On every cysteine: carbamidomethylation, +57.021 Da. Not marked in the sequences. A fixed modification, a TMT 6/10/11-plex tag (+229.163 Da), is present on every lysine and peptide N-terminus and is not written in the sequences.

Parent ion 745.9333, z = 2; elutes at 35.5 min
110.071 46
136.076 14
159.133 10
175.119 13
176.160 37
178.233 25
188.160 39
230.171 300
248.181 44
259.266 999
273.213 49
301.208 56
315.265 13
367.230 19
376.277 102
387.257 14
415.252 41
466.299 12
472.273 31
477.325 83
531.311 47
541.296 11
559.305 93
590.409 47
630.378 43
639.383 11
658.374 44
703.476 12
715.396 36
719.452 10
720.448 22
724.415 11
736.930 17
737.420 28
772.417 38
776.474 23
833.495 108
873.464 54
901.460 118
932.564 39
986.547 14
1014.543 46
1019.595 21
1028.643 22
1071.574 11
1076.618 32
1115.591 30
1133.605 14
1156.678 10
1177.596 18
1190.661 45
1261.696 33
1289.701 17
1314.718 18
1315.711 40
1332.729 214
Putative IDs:
#1 ANGSVGGEITK, probability 0.99
Mods: only the fixed ones; Molecular formula: C58[13C]8H113N15[15N]2O21; Precursor error: +1.0 ppm
Peaks accounted for:
110.071 46 unknown
136.076 14 unknown
159.133 10 unknown
175.119 13 unknown
176.160 37 unknown
178.233 25 unknown
188.160 39 unknown
230.171 300 tag ion
248.181 44 unknown
259.266 999 unknown
273.213 49 a1
301.208 56 b1
315.265 13 unknown
367.230 19 unknown
376.277 102 y1
387.257 14 a2
415.252 41 b2
466.299 12 unknown
472.273 31 b3
477.325 83 y2
531.311 47 a4
541.296 11 b4-H2O
559.305 93 b4
590.409 47 y3
630.378 43 a5
639.383 11 unknown
658.374 44 b5
703.476 12 unknown
715.396 36 b6
719.452 10 y4
720.448 22 unknown
724.415 11 unknown
736.930 17 p-H2O^2+
737.420 28 p-NH3^2+
772.417 38 b7
776.474 23 y5
833.495 108 y6
873.464 54 a8
901.460 118 b8
932.564 39 y7
986.547 14 a9
1014.543 46 b9
1019.595 21 y8
1028.643 22 unknown
1071.574 11 unknown
1076.618 32 y9
1115.591 30 b10
1133.605 14 unknown
1156.678 10 unknown
1177.596 18 unknown
1190.661 45 y10
1261.696 33 unknown
1289.701 17 unknown
1314.718 18 unknown
1315.711 40 unknown
1332.729 214 unknown

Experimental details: Origin (species): Bacillus subtilis PY79. Sample details: strain: PY79; material: mature spores; extract: high pH reversed-phase peptide fraction; fraction: 3. The protease used was trypsin. Data were collected on Orbitrap Fusion.